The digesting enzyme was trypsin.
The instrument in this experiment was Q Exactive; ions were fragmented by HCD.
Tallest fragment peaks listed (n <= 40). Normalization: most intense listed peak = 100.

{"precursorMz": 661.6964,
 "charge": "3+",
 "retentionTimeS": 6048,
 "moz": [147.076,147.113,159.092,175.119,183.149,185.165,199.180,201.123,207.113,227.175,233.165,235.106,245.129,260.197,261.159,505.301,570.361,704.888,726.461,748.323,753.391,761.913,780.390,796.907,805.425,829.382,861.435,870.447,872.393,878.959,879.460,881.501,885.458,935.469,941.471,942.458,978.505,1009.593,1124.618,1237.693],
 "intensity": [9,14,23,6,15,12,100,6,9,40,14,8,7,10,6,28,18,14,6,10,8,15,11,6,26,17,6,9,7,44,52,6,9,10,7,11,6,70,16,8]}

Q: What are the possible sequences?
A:
* IIFSNGNLDPWRPGGVLK 0.99

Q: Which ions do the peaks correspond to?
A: 147.11 (y1); 260.20 (y2); 570.36 (y6); 726.46 (y7); 1009.59 (y9); 505.30 (y9²⁺); 1124.62 (y10); 1237.69 (y11); 704.89 (y13²⁺); 761.91 (y14²⁺); 805.43 (y15²⁺); 878.96 (y16²⁺); 227.18 (b2); 753.39 (y14-NH3²⁺); 796.91 (y15-NH3²⁺); 870.45 (y16-NH3²⁺); 199.18 (a2); 207.11 (int(FS-CO)); 233.17 (int(IF-CO)); 235.11 (int(FS)); 261.16 (int(IF)); 159.09 (imm. W); 879.46 (y16²⁺ isotope)

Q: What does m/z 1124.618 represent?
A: Peak m/z 1124.618 -> y10: the last 10 residues (DPWRPGGVLK), charge 1+.

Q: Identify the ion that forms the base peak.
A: The ion at m/z 199.180 is a2, corresponding to the first 2 residues (II), charge 1+, minus CO.

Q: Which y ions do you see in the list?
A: y1, y2, y6, y7, y9, y10, y11, y13, y14, y15 and y16.

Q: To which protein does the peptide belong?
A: Dipeptidyl peptidase 2 (NEMVEDRAFT_v1g84126, A7RK54), residues 382 to 399.